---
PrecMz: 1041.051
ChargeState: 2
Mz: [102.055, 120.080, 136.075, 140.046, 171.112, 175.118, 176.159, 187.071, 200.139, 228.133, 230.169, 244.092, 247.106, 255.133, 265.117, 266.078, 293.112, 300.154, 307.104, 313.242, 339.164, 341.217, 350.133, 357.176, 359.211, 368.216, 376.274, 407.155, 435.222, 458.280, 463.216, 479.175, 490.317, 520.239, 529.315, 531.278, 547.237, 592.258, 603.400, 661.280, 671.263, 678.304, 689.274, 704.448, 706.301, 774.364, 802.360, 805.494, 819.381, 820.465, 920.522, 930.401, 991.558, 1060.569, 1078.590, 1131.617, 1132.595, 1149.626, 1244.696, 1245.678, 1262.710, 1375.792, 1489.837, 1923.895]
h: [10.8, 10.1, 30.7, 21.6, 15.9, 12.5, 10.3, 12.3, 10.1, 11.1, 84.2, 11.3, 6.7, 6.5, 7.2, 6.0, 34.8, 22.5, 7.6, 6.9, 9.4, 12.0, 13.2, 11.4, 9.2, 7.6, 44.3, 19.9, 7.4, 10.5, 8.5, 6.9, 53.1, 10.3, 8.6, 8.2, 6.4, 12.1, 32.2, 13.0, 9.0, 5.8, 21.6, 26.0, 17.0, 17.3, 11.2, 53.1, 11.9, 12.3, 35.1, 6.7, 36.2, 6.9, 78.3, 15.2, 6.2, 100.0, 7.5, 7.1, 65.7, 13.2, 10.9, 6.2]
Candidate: LGEYENLLASADTTLNK[TMT6plex] (0.99)
Intensity explained: 83% | Protein: VWFA domain-containing protein (NEMVEDRAFT_v1g242423, A7S2L7) | Location: 374-390 | Protein's organism: Nematostella vectensis | Observed mass: 2080.087 Da | Order not fixed by the main ion series: L1-G2
Annotation: 1149.626 y9, 230.169 intact tag, 1078.590 y8, 1262.710 y10, 805.494 y5, 490.317 y2, 376.274 y1, 991.558 y7, 920.522 y6, 293.112 int. EY, 603.400 y3, 136.075 imm. Y, 704.448 y4, 300.154 b3, 689.274 b6-NH3, 407.155 int. YEN, 706.301 b6, 171.112 b2, 1131.617 y9-H2O, 350.133 int. GEY, 1375.792 y11, 187.071 int. GE, 592.258 b5, 341.217 int. NLL, 819.381 b7, 357.176 int. ENL, 244.092 int. EN, 802.360 b7-NH3, 228.133 int. NL, 1489.837 y12, 102.055 imm. E, 520.239 int. YENL, 200.139 int. NL-CO, 339.164 int. ENL-H2O, 463.216 b4, 1244.696 y10-H2O, 435.222 a4, 265.117 int. EY-CO, 1245.678 y10-NH3, 479.175 int. GEYE, 1132.595 y9-NH3, 678.304 a6

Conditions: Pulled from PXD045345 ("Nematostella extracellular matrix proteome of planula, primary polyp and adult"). Taxonomy: Nematostella vectensis. Sample details: material: decellularized mesoglea (extracellular matrix). The digest was prepared with trypsin. Instrument for these spectra: Q Exactive.